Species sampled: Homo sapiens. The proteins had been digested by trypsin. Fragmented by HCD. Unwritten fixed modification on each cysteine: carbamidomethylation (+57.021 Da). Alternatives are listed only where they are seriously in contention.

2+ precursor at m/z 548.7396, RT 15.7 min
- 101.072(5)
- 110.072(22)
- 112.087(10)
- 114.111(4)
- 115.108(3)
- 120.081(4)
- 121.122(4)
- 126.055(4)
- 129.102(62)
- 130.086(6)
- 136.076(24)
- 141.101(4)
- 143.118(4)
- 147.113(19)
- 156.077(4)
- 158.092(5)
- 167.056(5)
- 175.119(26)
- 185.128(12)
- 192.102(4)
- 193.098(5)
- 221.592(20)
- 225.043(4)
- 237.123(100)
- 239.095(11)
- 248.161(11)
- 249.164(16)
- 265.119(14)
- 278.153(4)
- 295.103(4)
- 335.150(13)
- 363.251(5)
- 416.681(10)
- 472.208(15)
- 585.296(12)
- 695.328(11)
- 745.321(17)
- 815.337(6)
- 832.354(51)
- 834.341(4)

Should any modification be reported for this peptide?
No modifications to list.

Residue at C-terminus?
That is arginine (R).

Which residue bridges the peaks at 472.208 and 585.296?
The observed gap, 113.088, agrees with the residue mass of leucine or isoleucine (L/I), 113.084.

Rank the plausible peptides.
TYSCIHCR
Confidence: 0.99

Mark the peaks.
175.12 is y1, 335.15 is y2, 472.21 is y3, 585.30 is y4, 745.32 is y5, 832.35 is y6, 416.68 is y6++, 265.12 is b2, 158.09 is y1-NH3, 237.12 is a2, 110.07 is imm H, 112.09 is imm R-NH3, 136.08 is imm Y

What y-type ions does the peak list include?
y1, y2, y3, y4, y5 and y6.